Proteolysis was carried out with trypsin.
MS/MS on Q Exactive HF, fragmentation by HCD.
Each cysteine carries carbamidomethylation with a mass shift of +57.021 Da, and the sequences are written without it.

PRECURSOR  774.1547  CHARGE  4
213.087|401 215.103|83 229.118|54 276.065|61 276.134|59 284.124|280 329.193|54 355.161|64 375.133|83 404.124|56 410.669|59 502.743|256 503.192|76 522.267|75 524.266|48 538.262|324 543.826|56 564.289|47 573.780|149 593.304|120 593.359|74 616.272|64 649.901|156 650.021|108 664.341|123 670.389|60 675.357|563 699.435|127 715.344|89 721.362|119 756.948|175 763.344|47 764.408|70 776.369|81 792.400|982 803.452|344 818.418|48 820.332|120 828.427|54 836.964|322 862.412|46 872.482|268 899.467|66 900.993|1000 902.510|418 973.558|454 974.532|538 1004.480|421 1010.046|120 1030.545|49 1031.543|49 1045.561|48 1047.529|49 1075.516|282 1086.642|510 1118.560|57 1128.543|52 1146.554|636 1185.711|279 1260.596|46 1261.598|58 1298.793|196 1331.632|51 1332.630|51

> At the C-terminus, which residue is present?
It is arginine (R).

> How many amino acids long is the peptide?
Its length is 30 residues.

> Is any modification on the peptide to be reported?
The answer is no.

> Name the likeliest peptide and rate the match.
DLGVHAAGAPDAAFGACDVLVLAVKPQQFR
Posterior probability: 0.99

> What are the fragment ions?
{"internal PD": 213.087, "internal DV": 215.103, "b2": 229.118, "internal CD": 276.065, "internal QF": 276.134, "internal APD": 284.124, "internal APDA": 355.161, "internal CDV": 375.133, "internal GACD": 404.124, "b11²⁺": 502.743, "b5": 522.267, "b12²⁺": 538.262, "y9²⁺": 543.826, "b13²⁺": 573.780, "b6": 593.304, "y10²⁺": 593.359, "y11²⁺": 649.901, "y17³⁺": 650.021, "b7": 664.341, "y5": 675.357, "y12²⁺": 699.435, "b8": 721.362, "y13²⁺": 756.948, "a9": 764.408, "b9": 792.400, "y6": 803.452, "y14²⁺": 836.964, "y15²⁺": 872.482, "y16²⁺": 900.993, "y8": 973.558, "y17²⁺": 974.532, "b11": 1004.480, "y18²⁺": 1010.046, "y19²⁺": 1045.561, "a12": 1047.529, "b12": 1075.516, "y9": 1086.642, "a13": 1118.560, "b13-H2O": 1128.543, "b13": 1146.554, "y10": 1185.711, "y11": 1298.793, "b15-H2O": 1332.630}

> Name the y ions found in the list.
y5, y6, y8, y9, y10, y11, y12, y13, y14, y15, y16, y17, y18 and y19.

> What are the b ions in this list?
b2, b5, b6, b7, b8, b9, b11, b12 and b13.

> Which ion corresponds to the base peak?
Ion: y16²⁺. m/z: 900.993. Corresponds to the last 16 residues (GACDVLVLAVKPQQFR), charge 2+.

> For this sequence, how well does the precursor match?
Calculated m/z: 774.1539; error: +1.0 ppm.